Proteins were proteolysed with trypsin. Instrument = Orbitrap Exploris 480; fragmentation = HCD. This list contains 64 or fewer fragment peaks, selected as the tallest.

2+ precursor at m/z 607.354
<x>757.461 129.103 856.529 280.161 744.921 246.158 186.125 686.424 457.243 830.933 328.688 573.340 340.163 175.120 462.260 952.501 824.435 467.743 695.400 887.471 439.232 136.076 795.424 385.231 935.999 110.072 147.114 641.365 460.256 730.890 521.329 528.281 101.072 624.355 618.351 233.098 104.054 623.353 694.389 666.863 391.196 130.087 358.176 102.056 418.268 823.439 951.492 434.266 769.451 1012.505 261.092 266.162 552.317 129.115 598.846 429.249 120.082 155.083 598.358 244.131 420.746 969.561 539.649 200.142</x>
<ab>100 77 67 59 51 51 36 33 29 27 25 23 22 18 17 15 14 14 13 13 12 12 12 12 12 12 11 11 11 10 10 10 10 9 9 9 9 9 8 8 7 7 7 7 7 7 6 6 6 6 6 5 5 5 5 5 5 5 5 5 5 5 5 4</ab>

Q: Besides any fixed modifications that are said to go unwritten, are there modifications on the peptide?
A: Nope.

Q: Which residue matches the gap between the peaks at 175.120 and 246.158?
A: With a residue mass of 71.037, alanine (A) matches the gap of 71.038.

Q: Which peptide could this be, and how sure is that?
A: GDGKVALIVDAR (secure)

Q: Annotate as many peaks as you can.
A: 129.115 [immonium R], 175.120 [y1+], 186.125 [int. GK], 246.158 [y2+], 340.163 [b4-H2O+], 358.176 [b4+], 429.249 [a5+], 439.232 [b5-H2O+], 457.243 [b5+], 460.256 [y4+], 521.329 [y10++], 528.281 [b6+], 573.340 [y5+], 598.846 [p-NH3++], 623.353 [b7-H2O+], 641.365 [b7+], 686.424 [y6+], 757.461 [y7+], 856.529 [y8+]

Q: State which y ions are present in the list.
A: y1, y2, y4, y5, y6, y7, y8 and y10.

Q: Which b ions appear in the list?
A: b4, b5, b6 and b7.